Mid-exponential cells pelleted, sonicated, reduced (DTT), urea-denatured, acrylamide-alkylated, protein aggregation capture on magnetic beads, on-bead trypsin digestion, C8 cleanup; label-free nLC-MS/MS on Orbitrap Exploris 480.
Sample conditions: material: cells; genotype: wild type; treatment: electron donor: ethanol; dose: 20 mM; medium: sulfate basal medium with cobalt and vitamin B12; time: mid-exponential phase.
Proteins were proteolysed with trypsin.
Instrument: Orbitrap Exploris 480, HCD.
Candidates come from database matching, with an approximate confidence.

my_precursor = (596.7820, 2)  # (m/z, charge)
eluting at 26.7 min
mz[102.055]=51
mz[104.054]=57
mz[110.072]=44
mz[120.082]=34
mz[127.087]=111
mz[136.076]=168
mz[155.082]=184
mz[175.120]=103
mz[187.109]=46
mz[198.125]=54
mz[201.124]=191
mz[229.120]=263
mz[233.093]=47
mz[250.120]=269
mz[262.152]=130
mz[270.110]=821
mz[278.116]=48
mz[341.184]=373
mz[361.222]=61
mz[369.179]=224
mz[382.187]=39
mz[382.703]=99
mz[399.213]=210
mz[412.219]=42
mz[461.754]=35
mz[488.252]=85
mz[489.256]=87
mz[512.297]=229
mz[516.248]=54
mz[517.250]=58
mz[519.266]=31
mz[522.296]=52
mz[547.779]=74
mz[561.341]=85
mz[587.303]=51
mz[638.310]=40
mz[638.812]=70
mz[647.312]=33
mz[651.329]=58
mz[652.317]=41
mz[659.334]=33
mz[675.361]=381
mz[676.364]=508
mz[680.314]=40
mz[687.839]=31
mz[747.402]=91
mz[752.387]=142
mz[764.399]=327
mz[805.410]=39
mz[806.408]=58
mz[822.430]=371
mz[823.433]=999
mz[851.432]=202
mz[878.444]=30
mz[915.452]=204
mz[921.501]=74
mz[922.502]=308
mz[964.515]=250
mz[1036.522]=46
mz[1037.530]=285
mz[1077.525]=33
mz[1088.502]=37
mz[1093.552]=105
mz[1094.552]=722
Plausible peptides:
  NYYTEFVEK (confidence 90%)
Monoisotopic mass: 1191.5448 Da
Precursor error: +3.9 ppm
Cleavages seen: 3 of 8
Order not fixed by the main ion series: N1-Y2, T4-E5, F6-K9
Fragment assignments:
- 250.120: a2
- 915.452: y7
- 136.076: immonium Y
- 752.387: y6
- 522.296: y4
- 102.055: immonium E
- 278.116: b2
- 120.082: immonium F
Further peaks fit a co-eluting peptide: QM[Oxidation]SLLLRRPPGREAYPGDVFYLHSR [z=5] - y1 175.120, y2 262.152, y3 399.213, y4 512.297, y5 675.361, y6 822.430, y7 921.501, y8 1036.522, y9 1093.552